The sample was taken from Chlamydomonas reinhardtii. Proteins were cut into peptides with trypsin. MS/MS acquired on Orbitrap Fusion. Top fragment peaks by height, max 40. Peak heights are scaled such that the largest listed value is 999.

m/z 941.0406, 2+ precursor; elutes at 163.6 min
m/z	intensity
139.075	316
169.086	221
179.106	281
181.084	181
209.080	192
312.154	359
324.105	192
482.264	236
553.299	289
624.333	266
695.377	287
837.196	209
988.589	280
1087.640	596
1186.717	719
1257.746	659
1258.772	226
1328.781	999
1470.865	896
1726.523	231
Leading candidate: DPVVAAAAVVTALQTLVSR 90%
Modifications: none
Formula: C83H145N23O26
Calculated monoisotopic mass: 1880.0731 Da
Intensity explained: 73%
Bond coverage: 8 of 18
Neutral mass: 1880.067 Da
Fragment ions: 312.154 [b(3)], 482.264 [b(5)], 553.299 [b(6)], 624.333 [b(7)], 695.377 [b(8)], 988.589 [y(9)], 1087.640 [y(10)], 1186.717 [y(11)], 1257.746 [y(12)], 1328.781 [y(13)], 1470.865 [y(15)]